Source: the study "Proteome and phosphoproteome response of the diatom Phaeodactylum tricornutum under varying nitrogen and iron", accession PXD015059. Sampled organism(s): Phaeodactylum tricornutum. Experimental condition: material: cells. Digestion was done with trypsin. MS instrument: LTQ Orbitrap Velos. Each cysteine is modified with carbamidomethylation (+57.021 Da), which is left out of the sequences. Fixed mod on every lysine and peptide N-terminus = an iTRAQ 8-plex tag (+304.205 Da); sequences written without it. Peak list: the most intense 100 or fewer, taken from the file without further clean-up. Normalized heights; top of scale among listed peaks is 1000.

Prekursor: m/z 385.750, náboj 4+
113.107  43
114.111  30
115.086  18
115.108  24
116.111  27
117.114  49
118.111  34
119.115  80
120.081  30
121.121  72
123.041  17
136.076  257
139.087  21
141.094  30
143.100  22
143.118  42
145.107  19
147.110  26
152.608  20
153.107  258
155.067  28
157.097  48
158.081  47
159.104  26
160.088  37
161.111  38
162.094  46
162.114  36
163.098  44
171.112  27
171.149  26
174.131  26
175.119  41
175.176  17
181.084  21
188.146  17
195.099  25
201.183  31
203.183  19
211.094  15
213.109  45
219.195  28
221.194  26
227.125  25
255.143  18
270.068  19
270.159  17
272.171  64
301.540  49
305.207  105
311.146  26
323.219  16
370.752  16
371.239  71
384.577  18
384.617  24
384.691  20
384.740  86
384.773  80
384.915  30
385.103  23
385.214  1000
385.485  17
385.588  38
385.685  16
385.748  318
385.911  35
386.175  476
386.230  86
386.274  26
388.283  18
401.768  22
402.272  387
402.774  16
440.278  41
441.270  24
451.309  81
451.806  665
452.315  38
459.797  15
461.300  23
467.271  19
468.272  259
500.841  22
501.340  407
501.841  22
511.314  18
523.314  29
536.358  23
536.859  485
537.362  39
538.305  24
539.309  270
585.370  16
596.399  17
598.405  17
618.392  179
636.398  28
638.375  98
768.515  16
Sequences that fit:
1. YAVVKVPR - 99%
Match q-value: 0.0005 | Neutral mass: 1538.971 Da | Stretches of unproven order: none
Peak annotations:
175.119,y1
272.171,y2
371.239,y3
402.272,y4 2+
451.806,y5 2+
301.540,y5 3+
501.340,y6 2+
536.859,y7 2+
468.272,b1
539.309,b2
638.375,b3
585.370,b5 2+
255.143,y2-NH3
440.278,a1
511.314,a2
385.748,precursor 4+
143.118,internal-AV-CO
171.112,internal-AV
136.076,Y immonium
113.107,tag reporter
114.111,tag reporter
115.108,tag reporter
116.111,tag reporter
117.114,tag reporter
118.111,tag reporter
119.115,tag reporter
121.121,tag reporter
402.774,y4 2+ isotope
501.841,y6 2+ isotope
537.362,y7 2+ isotope